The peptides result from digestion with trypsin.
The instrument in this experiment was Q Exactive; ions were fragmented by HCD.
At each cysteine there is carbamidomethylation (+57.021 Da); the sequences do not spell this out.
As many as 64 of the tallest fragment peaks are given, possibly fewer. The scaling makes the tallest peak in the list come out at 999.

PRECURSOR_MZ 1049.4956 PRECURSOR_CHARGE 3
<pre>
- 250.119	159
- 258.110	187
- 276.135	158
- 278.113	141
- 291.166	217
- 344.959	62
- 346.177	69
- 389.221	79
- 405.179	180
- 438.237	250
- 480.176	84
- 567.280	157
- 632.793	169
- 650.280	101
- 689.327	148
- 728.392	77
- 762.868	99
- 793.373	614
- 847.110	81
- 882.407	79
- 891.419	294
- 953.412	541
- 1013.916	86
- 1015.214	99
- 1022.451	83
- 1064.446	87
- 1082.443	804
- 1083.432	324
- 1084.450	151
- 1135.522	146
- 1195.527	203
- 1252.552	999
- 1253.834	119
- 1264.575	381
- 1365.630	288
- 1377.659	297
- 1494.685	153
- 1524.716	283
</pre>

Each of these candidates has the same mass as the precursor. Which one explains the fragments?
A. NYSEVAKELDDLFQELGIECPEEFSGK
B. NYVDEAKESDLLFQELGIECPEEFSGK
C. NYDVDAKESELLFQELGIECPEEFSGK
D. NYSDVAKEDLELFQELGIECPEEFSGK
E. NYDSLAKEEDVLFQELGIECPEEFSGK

Choice D, NYSDVAKEDLELFQELGIECPEEFSGK. For the b and y ions, the match counts are 18 for A, 18 for B, 19 for C, 22 for D and 19 for E.

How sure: secure
Fragment annotation:
m/z 250.119: a2
m/z 258.110: internal QE
m/z 276.135: internal FQ
m/z 278.113: b2
m/z 291.166: y3
m/z 389.221: internal LFQ
m/z 405.179: internal FQE
m/z 438.237: y4
m/z 480.176: b4
m/z 567.280: y5
m/z 632.793: b11^2
m/z 650.280: b6
m/z 689.327: b12^2
m/z 762.868: b13^2
m/z 793.373: y7
m/z 882.407: b15-H2O^2
m/z 891.419: b15^2
m/z 953.412: y8
m/z 1022.451: b9
m/z 1064.446: y9-H2O
m/z 1082.443: y9
m/z 1135.522: b10
m/z 1195.527: y10
m/z 1252.552: y11
m/z 1264.575: b11
m/z 1365.630: y12
m/z 1377.659: b12
m/z 1494.685: y13
m/z 1524.716: b13